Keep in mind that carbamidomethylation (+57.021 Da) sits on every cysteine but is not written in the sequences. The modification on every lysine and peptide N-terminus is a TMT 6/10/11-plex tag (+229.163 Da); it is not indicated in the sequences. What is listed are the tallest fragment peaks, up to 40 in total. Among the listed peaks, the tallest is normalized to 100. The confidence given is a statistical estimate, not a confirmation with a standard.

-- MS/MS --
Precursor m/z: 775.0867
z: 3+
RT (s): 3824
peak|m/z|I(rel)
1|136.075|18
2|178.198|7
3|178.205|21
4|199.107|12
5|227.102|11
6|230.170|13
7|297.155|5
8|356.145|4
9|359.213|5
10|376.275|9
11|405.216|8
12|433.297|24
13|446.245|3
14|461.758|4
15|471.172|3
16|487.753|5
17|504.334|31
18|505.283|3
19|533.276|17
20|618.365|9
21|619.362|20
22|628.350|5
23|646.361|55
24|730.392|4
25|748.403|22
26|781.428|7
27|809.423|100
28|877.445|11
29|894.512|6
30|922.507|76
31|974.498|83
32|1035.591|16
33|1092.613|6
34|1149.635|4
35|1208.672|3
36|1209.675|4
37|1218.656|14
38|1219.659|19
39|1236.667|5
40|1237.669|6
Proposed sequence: ESSIYLIGGSIPEEDAGK 99%
Modified residues: only the fixed ones
Elemental formula: C97[13C]8H169N21[15N]2O35
Monoisotopic mass: 2322.2361 Da
Error: +1.0 ppm
Cleavages seen: 17 of 17
Source protein: Omega-amidase NIT2 (Nit2, Q9JHW2)
Protein positions: 75-92
Species: Mus musculus
Observed mass: 2322.238 Da
Matched peaks: imm. Y at 136.075, PE-CO internal at 199.107, PE internal at 227.102, intact tag at 230.170, PEE internal at 356.145, b1 at 359.213, y1 at 376.275, y2 at 433.297, b2 at 446.245, PEED internal at 471.172, y7(2+) at 487.753, y3 at 504.334, a3 at 505.283, b3 at 533.276, a4 at 618.365, y4 at 619.362, b4-H2O at 628.350, b4 at 646.361, y5-H2O at 730.392, y5 at 748.403, a5 at 781.428, b5 at 809.423, y6 at 877.445, a6 at 894.512, b6 at 922.507, y7 at 974.498, b7 at 1035.591, b8 at 1092.613, b9 at 1149.635, a10 at 1208.672, a10 13C at 1209.675, b10-H2O at 1218.656, b10-H2O 13C at 1219.659, b10 at 1236.667, b10 13C at 1237.669

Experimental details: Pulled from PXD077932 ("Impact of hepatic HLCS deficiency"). In terms of species, the sample is from Mus musculus. Sample details: run type: fraction series; material: liver; genotype: Hlcs floxed; time: 24 h fasted; tmt mix: eGFP-injected control and iCre-injected Hlcs liver knockout; fraction: 13. Enzymatic digestion was performed using trypsin. Run on Orbitrap Fusion Lumos, fragmented with HCD.